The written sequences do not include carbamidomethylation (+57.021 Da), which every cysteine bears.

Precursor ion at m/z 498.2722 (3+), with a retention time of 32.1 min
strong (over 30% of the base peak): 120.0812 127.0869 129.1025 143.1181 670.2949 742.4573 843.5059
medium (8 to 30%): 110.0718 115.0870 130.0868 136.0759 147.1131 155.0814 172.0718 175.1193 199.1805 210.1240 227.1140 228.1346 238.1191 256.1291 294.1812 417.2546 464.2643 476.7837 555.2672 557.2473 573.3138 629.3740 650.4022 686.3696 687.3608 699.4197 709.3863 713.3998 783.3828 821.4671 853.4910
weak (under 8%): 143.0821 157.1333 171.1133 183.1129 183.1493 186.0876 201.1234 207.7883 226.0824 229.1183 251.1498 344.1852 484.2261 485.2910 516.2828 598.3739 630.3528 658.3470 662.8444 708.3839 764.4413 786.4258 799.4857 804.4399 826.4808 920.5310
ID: HLNVPFVGPDNRK
Assignment confidence: 99%
Other candidates: -
Mods: none
Chemical formula: C67H105N21O18
Mass error: +0.1 ppm
Matched intensity: 20%
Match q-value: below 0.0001
Precursor neutral mass: 1491.795 Da
Residues whose order the peaks leave open: H1-L2, N3-V4, P5-F6, G8-D10, N11-R12
Ions assigned: 110.07 immonium H; 120.08 immonium F; 129.10 y1-H2O; 130.09 y1-NH3; 147.11 y1; 251.15 b2; 417.25 y3; 464.26 b4; 686.37 y6; 708.38 b6

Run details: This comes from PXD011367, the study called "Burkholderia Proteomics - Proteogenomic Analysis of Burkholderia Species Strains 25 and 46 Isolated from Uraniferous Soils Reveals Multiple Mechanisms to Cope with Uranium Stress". Source organism: Burkholderia sp. H5.7(2011). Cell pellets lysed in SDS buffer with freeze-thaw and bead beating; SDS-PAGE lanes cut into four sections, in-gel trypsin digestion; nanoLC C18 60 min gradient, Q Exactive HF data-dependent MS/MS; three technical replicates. Sample conditions: strain: SRS-46; genome: SAMN08567954; material: cells; treatment: uranyl nitrate; dose: 1000 µM uranium; time: 1 day; medium: 4 M medium with 0.04% yeast extract. Proteins were proteolysed with trypsin.